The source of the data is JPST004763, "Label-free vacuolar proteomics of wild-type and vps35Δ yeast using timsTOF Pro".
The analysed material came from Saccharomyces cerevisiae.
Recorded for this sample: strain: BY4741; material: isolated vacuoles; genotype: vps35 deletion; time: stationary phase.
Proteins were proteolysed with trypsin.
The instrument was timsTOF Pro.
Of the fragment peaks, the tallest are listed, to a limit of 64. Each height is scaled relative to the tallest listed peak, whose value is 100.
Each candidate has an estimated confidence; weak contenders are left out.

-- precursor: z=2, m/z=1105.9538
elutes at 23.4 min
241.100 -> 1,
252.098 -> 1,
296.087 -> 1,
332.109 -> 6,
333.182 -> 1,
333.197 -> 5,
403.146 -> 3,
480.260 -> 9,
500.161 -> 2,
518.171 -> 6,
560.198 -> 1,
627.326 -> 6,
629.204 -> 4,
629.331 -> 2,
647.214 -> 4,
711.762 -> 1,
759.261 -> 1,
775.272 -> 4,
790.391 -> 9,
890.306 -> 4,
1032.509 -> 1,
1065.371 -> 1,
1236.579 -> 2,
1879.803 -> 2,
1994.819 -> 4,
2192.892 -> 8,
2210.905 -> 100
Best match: SEDADEQDSSDLEYFFWK
ID confidence: confident, 99%
Modifications: none
Molecular formula: C98H131N21O38
Mass error: -1.5 ppm
Share of listed intensity explained: 89%
Backbone bonds with an ion: 12 of 17
Measured neutral mass: 2209.893 Da
Explained peaks: b(3) at 332.109, y(2) at 333.197, b(4) at 403.146, y(3) at 480.260, b(5)-18 at 500.161, b(5) at 518.171, y(4) at 627.326, b(6)-18 at 629.204, b(6) at 647.214, b(7) at 775.272, y(5) at 790.391, b(8) at 890.306, y(7) at 1032.509, y(15) at 1879.803, y(16) at 1994.819, prec at 2210.905